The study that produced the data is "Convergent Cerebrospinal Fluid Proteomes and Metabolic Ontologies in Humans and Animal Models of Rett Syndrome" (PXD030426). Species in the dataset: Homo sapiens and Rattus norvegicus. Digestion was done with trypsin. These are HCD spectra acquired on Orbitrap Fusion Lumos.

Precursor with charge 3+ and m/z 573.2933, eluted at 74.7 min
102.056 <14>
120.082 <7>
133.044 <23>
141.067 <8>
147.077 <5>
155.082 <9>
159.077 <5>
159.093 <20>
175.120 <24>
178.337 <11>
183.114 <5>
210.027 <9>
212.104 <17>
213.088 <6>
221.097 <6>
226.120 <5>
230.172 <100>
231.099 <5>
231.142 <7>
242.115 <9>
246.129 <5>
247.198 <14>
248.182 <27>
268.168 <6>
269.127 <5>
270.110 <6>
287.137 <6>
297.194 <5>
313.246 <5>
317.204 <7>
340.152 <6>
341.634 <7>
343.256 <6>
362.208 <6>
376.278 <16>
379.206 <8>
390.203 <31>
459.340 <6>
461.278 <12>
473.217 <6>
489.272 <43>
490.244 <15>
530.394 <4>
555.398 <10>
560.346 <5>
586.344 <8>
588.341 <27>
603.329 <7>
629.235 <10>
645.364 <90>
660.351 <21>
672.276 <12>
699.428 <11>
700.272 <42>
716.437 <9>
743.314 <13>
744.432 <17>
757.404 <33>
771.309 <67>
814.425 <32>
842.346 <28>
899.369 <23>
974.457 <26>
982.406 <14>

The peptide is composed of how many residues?
The peptide has 13 residues.

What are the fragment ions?
175.120 [y1], 490.244 [y3], 603.329 [y4], 660.351 [y5], 757.404 [y6], 379.206 [y6(2+)], 814.425 [y7], 974.457 [y8], 390.203 [b1], 489.272 [b2], 588.341 [b3], 645.364 [b4], 744.432 [b5], 287.137 [y2-17], 473.217 [y3-17], 362.208 [a1], 461.278 [a2], 560.346 [a3], 716.437 [a5], 155.082 [GP internal], 212.104 [GPG internal], 268.168 [PGL internal], 102.056 [immonium E], 133.044 [immonium C(cam)], 159.093 [immonium W], 230.172 [whole tag]

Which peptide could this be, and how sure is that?
[TMT6plex]-C[Carbamidomethyl]VVGVC[Carbamidomethyl]GPGLWER (confident)

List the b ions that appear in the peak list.
b1, b2, b3, b4 and b5.

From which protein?
Extracellular superoxide dismutase [Cu-Zn] (SOD3, P08294, Homo sapiens), residues 208 to 220.

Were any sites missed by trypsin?
None.